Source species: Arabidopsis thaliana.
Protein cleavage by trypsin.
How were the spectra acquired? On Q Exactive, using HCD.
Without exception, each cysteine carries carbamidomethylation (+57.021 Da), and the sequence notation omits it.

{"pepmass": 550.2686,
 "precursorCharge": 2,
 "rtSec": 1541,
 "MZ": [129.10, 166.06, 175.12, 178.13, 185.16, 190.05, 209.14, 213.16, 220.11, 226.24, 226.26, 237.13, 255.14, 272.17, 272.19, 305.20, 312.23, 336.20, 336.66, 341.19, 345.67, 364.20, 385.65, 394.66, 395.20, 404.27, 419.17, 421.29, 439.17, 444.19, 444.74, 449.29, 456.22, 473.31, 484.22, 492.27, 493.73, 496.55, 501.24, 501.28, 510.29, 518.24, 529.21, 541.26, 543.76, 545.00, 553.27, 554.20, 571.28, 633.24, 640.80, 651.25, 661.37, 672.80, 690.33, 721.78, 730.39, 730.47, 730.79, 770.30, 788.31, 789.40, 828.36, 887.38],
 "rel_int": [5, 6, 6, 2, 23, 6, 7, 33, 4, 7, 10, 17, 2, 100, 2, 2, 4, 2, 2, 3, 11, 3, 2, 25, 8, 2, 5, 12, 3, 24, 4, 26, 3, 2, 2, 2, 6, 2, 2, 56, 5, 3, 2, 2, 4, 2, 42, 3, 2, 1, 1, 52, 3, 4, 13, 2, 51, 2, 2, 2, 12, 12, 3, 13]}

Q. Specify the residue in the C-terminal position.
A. Arginine (R).

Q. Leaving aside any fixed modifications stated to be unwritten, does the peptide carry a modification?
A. Yes, it carries phosphorylation on S7.

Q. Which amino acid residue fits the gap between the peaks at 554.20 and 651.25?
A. A residue mass of 97.05, that of proline (P), matches the observed gap of 97.05.

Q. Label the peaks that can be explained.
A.
| m/z | ion |
|---|---|
| 175.12 | y1 |
| 272.17 | y2 |
| 439.17 | y3 |
| 554.20 | y4 |
| 651.25 | y5 |
| 788.31 | y6 |
| 394.66 | y6++ |
| 887.38 | y7 |
| 444.19 | y7++ |
| 493.73 | y8++ |
| 213.16 | b2 |
| 312.23 | b3 |
| 449.29 | b4 |
| 661.37 | b6 |
| 828.36 | b7 |
| 255.14 | y2-NH3 |
| 341.19 | y3-H3PO4 |
| 456.22 | y4-H3PO4 |
| 553.27 | y5-H3PO4 |
| 633.24 | y5-H2O |
| 690.33 | y6-H3PO4 |
| 770.30 | y6-H2O |
| 345.67 | y6-H3PO4++ |
| 385.65 | y6-H2O++ |
| 789.40 | y7-H3PO4 |
| 395.20 | y7-H3PO4++ |
| 444.74 | y8-H3PO4++ |
| 730.39 | b7-H3PO4 |
| 185.16 | a2 |
| 421.29 | a4 |
| 501.28 | p-H3PO4++ |
| 541.26 | p-H2O++ |
| 209.14 | VH-CO internal |
| 237.13 | VH internal |
| 336.20 | VVH internal |

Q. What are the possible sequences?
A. IVVHPDS[Phospho]PR, probability 99%

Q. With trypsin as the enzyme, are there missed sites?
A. No site was missed.